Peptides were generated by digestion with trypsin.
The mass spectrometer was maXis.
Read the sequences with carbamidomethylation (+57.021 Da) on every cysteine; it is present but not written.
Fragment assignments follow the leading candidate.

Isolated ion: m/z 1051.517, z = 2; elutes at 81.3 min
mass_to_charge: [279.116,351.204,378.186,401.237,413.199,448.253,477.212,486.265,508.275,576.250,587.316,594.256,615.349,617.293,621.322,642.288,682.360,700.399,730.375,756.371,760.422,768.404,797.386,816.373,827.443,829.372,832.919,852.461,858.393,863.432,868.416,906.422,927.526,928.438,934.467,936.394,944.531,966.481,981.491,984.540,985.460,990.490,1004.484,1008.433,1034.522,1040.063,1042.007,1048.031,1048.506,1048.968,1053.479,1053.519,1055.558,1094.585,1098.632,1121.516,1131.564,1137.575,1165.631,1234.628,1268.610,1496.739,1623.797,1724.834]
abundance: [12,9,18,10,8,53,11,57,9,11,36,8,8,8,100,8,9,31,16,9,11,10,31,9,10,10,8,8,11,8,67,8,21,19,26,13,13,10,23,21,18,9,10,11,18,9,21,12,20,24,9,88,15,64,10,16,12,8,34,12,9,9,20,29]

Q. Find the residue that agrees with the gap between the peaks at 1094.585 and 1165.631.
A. Between the peaks lies a gap of 71.046, matching alanine (A), for which the residue mass is 71.037.

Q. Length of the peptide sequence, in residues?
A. 19 residues long.

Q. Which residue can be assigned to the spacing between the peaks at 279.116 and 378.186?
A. The gap amounts to 99.070; the matching residue is valine (V) at residue mass 99.068.

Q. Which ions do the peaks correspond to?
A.
279.12 b2+
351.20 y3+
378.19 b3+
448.25 y4+
576.25 b5-H2O+
594.26 b5+
682.36 y6+
797.39 y7+
868.42 y8+
981.49 y9+
1008.43 b9+
1094.59 y10+
1121.52 b10+
1165.63 y11+
1623.80 y15+
1724.83 y16+

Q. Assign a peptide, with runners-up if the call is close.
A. MFVTDDDLALLADSFPGFK, probability 90%